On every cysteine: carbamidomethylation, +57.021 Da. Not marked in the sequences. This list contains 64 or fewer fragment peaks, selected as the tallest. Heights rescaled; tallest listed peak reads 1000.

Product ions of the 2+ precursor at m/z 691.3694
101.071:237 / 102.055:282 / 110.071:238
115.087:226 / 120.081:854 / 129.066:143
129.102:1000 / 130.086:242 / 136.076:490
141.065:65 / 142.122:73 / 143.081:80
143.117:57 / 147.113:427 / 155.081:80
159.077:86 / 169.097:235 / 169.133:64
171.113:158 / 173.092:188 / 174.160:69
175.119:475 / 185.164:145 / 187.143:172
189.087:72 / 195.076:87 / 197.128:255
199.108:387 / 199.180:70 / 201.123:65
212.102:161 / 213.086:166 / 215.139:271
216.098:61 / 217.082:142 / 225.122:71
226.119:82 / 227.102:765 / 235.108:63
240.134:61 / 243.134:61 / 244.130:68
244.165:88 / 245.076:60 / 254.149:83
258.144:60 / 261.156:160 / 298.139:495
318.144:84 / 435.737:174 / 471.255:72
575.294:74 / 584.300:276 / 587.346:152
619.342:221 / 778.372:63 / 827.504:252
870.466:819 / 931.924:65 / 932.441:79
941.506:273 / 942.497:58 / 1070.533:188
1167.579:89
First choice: LTPEAPADEIVAR [0.99]
Precursor mass error: -0.5 ppm | Matched intensity: 32% | Bond coverage: 6 of 12 | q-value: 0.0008 | Protein: Stress-response A/B barrel domain-containing protein (PANT1444_LOCUS12758, A0A7S0ETS2) | Protein positions: 183-195 | Neutral mass: 1380.724 Da
Fragment ions: y1+ at 175.119 | y5+ at 587.346 | y8+ at 870.466 | y8++ at 435.737 | y9+ at 941.506 | y9++ at 471.255 | y10+ at 1070.533 | y11+ at 1167.579 | y11++ at 584.300 | b2+ at 215.139 | y11-H2O++ at 575.294 | b2-H2O+ at 197.128 | a2+ at 187.143 | int APA at 240.134 | int PEA at 298.139 | imm E at 102.055

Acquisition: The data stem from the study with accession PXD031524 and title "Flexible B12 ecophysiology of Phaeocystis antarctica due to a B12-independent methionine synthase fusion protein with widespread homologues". Sample origin: Phaeocystis antarctica. For digestion, trypsin was used. Source instrument: Q Exactive.